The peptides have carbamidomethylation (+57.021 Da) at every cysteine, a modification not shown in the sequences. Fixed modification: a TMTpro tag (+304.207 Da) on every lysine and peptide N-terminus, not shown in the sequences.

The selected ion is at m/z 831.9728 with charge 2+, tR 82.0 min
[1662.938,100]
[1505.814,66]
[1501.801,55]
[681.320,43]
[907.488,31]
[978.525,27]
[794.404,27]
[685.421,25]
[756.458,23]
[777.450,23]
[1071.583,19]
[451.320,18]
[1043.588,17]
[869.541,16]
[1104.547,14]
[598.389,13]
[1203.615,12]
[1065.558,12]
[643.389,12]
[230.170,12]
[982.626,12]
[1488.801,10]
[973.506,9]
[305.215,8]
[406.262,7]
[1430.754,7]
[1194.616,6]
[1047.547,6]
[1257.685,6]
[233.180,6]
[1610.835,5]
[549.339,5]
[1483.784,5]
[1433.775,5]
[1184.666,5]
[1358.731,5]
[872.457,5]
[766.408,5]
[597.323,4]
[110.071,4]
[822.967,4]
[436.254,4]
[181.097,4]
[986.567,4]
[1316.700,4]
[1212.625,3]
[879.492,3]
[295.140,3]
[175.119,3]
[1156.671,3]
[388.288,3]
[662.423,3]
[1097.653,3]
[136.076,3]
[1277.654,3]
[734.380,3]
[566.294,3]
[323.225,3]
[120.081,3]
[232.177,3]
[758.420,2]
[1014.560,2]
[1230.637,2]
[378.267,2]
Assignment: TCDILASFK 0.99
PTMs: only the fixed ones | Chemical formula: C62[13C]14H125N13[15N]4O21S | Precursor error: +0.2 ppm | Share of listed intensity explained: 53% | Backbone bonds with an ion: 8 of 8 | Observed mass: 1661.931 Da | Residues the ladder does not order: none
Explained peaks: 451.320 y1, 598.389 y2, 685.421 y3, 756.458 y4, 869.541 y5, 982.626 y6, 1097.653 y7, 1257.685 y8, 406.262 b1, 566.294 b2, 681.320 b3, 794.404 b4, 907.488 b5, 978.525 b6, 1065.558 b7, 1212.625 b8, 1047.547 b7-H2O, 1194.616 b8-H2O, 378.267 a1, 766.408 a4, 879.492 a5, 822.967 prec-H2O++, 1662.938 prec, 120.081 immonium F, 305.215 intact tag

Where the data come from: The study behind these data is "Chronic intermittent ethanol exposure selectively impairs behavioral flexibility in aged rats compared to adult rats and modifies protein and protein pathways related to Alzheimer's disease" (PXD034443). This sample is of Rattus norvegicus origin. Experimental condition: material: hippocampus; time: young adult (8 weeks old at start); tmt mix: ethanol gavage and water gavage rats; fraction: 12. Digestion was done with trypsin. MS/MS acquired on Q Exactive HF.